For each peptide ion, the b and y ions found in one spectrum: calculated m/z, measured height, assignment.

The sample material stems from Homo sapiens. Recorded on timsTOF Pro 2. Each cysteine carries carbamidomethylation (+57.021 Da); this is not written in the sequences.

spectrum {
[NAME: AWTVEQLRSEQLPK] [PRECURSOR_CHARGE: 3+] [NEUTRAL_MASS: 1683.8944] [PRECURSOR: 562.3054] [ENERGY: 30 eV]
Peak m/z,height [%],Ion
244.166,53,y2
357.250,27,y3
359.171,29,b3
485.308,15,y4
485.788,55,y8++
549.817,45,y9++
614.338,83,y10++
614.351,46,y5
663.872,30,y11++
701.383,11,y6
714.396,100,y12++
1071.558,11,b9
1098.627,55,y9
1227.669,38,y10
}

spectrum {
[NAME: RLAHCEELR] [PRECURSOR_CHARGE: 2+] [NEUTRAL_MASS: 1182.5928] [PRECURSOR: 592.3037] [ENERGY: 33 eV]
Peak m/z,height [%],Ion
270.192,37,b2
288.203,100,y2
417.246,17,y3
478.288,24,b4
546.288,8,y4
638.319,35,b5
706.319,30,y5
767.362,32,b6
896.404,19,b7
914.415,44,y7
1009.488,42,b8
1027.499,11,y8
}

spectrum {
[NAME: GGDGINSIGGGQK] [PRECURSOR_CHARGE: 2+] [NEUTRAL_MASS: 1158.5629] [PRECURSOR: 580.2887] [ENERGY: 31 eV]
Peak m/z,height [%],Ion
230.077,7,b3
287.099,32,b4
332.193,49,y3
389.214,26,y4
400.183,17,b5
446.236,100,y5
559.320,60,y6
646.352,62,y7
760.395,93,y8
771.363,9,b9
873.479,8,y9
930.500,19,y10
}

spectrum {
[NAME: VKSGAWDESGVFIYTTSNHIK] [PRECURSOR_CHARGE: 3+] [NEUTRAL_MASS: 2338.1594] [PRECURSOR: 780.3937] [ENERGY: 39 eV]
Peak m/z,height [%],Ion
260.197,59,y2
350.193,24,y6++
397.256,51,y3
400.717,13,y7++
437.209,11,b8++
443.261,19,b5
482.248,100,y8++
509.235,13,b10++
511.299,48,y4
538.790,25,y9++
558.770,54,b11++
598.331,34,y5
612.325,12,y10++
629.341,23,b6
632.304,43,b12++
688.846,39,b13++
699.378,45,y6
744.367,19,b7
770.378,24,b14++
800.426,98,y7
873.410,9,b8
960.442,9,b9
963.489,67,y8
1017.464,42,b10
1056.505,72,y19++
1076.573,57,y9
1116.532,68,b11
1120.553,9,y20++
1223.642,41,y10
1263.600,44,b12
1376.684,21,b13
1379.732,29,y12
1466.764,32,y13
1640.796,21,b15
}

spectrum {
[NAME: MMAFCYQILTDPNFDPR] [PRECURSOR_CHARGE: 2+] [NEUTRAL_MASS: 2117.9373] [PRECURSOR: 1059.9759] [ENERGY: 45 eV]
Peak m/z,height [%],Ion
272.172,44,y2
534.267,100,y4
641.224,51,b5
745.363,48,y6
860.390,33,y7
932.346,11,b7
961.437,62,y8
1045.430,29,b8
1074.521,30,y9
1158.514,36,b9
1187.605,30,y10
1315.664,45,y11
1374.589,11,b11
1478.727,29,y12
1638.758,11,y13
}

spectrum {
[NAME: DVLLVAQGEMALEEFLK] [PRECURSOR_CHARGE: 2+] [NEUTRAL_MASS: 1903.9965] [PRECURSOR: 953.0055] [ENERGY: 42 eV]
Peak m/z,height [%],Ion
215.103,32,b2
260.197,25,y2
328.187,62,b3
407.265,8,y3
441.271,100,b4
536.308,16,y4
540.339,55,b5
611.376,40,b6
665.350,27,y5
739.435,37,b7
778.435,21,y6
849.472,23,y7
980.512,7,y8
1056.539,14,b10
1109.555,8,y9
1127.577,23,b11
1166.576,52,y10
1294.635,27,y11
1365.672,28,y12
1464.740,22,y13
1577.824,8,y14
}

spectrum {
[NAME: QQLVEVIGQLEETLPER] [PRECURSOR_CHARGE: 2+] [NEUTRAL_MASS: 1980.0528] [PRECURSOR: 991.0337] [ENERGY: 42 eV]
Peak m/z,height [%],Ion
370.208,17,b3
401.214,85,y3
469.277,100,b4
514.298,26,y4
598.320,49,b5
615.346,12,y5
697.388,14,b6
744.389,26,y6
810.472,70,b7
873.431,26,y7
986.515,28,y8
1114.574,31,y9
1171.595,63,y10
1284.679,43,y11
1383.748,15,y12
1512.790,12,y13
}

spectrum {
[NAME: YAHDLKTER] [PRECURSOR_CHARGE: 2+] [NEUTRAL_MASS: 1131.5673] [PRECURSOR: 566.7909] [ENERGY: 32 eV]
Peak m/z,height [%],Ion
372.167,34,b3
405.209,12,y3
487.194,24,b4
533.304,100,y4
646.388,69,y5
761.415,43,y6
829.420,14,b7
898.474,13,y7
958.463,12,b8
}

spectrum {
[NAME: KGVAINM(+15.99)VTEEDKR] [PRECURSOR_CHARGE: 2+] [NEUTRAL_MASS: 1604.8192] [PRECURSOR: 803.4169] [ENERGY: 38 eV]
Peak m/z,height [%],Ion
303.214,57,y2
777.374,19,y6
876.442,100,y7
930.508,19,b9
1137.521,19,y9
1250.604,19,y10
1303.620,83,b12
}

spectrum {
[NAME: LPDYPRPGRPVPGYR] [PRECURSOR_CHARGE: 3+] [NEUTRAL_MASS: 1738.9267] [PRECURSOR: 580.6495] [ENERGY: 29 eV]
Peak m/z,height [%],Ion
492.257,60,y4
499.780,100,y9++
526.785,83,b9++
575.312,56,b10++
688.378,30,y6
701.883,43,b13++
707.889,63,y12++
742.388,63,b6
}

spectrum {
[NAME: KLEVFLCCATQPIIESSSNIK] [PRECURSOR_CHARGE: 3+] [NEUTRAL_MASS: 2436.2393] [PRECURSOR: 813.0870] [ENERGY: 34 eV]
Peak m/z,height [%],Ion
371.229,32,b3
445.744,12,b7++
461.272,16,y4
470.297,22,b4
525.759,17,b8++
544.303,100,y10++
548.304,13,y5
561.278,37,b9++
611.802,25,b10++
617.366,15,b5
635.336,33,y6
675.831,30,b11++
724.357,26,b12++
730.450,12,b6
764.378,60,y7
780.899,6,b13++
877.463,44,y8
890.480,37,b7
984.482,14,y17++
990.547,7,y9
1050.511,6,b8
1087.599,44,y10
1089.532,29,b19++
1098.537,16,y19++
1121.548,26,b9
1146.074,43,b20++
1215.658,12,y11
1222.596,6,b10
1350.654,33,b11
1547.773,17,y14
1560.791,25,b13
}

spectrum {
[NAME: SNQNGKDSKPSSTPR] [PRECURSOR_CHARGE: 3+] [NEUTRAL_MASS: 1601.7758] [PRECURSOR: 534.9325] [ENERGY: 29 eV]
Peak m/z,height [%],Ion
322.672,58,y6++
386.719,19,y7++
430.235,15,y8++
444.184,41,b4
460.251,27,y4
547.283,44,y5
580.307,65,y11++
629.300,25,b6
637.328,43,y12++
644.336,100,y6
744.327,15,b7
758.379,7,y14++
831.359,33,b8
859.463,7,y8
}

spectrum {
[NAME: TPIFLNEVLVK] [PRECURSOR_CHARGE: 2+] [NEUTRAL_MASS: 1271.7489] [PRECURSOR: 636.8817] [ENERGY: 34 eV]
Peak m/z,height [%],Ion
312.192,100,b3
587.376,26,y5
701.419,61,y6
814.503,42,y7
815.430,32,b7
961.572,63,y8
1074.656,95,y9
}

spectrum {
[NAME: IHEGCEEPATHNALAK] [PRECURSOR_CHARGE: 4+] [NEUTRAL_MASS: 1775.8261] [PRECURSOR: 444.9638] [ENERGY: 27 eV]
Peak m/z,height [%],Ion
331.234,28,y3
377.714,100,y7++
380.193,48,b3
402.271,49,y4
413.233,39,y8++
437.214,42,b4
461.759,33,y9++
516.314,52,y5
597.245,44,b5
653.373,60,y6
726.288,7,b6
754.421,8,y7
825.458,37,y8
922.510,55,y9
}